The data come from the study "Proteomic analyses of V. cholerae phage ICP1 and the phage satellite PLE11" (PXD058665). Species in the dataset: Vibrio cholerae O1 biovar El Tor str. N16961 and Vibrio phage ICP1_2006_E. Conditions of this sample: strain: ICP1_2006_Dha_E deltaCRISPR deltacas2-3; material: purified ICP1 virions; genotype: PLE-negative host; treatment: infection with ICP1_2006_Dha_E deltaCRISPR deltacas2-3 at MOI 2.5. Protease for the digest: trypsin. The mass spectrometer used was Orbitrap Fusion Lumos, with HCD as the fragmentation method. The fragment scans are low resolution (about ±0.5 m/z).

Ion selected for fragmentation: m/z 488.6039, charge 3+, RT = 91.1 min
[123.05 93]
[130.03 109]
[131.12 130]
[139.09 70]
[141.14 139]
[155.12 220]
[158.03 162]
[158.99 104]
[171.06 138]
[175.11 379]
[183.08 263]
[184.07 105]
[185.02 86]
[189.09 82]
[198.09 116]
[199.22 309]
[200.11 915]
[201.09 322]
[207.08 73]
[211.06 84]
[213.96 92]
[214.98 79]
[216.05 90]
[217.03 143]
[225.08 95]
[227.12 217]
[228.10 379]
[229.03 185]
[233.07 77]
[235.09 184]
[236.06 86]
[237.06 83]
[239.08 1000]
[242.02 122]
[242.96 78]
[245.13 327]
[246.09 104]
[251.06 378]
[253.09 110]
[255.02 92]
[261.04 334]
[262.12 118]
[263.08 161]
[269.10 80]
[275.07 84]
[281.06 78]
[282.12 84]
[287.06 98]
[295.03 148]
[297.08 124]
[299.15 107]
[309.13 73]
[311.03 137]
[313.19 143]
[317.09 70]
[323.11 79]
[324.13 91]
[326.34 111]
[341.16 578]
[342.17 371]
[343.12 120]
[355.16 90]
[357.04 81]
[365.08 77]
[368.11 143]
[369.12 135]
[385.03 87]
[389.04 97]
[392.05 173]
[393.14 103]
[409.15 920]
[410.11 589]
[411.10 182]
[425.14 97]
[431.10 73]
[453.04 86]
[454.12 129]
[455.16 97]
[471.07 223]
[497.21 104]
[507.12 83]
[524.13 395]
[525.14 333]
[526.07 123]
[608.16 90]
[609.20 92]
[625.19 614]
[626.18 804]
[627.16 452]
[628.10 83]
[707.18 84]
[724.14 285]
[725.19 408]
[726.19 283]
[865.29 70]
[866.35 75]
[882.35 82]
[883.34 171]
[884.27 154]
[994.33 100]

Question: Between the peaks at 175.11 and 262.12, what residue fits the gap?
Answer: The residue mass of serine (S) is 87.03, which matches the gap of 87.01.

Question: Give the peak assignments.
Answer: 175.11 [y_1], 262.12 [y_2], 409.15 [y_3], 524.13 [y_4], 625.19 [y_5], 882.35 [y_8], 228.10 [b_2], 341.16 [b_3], 158.03 [y_1-NH3], 507.12 [y_4-NH3], 865.29 [y_8-NH3], 211.06 [b_2-NH3], 323.11 [b_3-H2O], 324.13 [b_3-NH3], 200.11 [a_2], 313.19 [a_3 or y_5 2+]

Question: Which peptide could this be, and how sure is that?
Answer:
  NLLIQSAVTDFSR, 99%

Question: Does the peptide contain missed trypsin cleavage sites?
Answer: No, none.

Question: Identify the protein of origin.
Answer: Uncharacterized protein ORF123 (ORF123, F1D1E6, Vibrio phage), residues 113 to 125.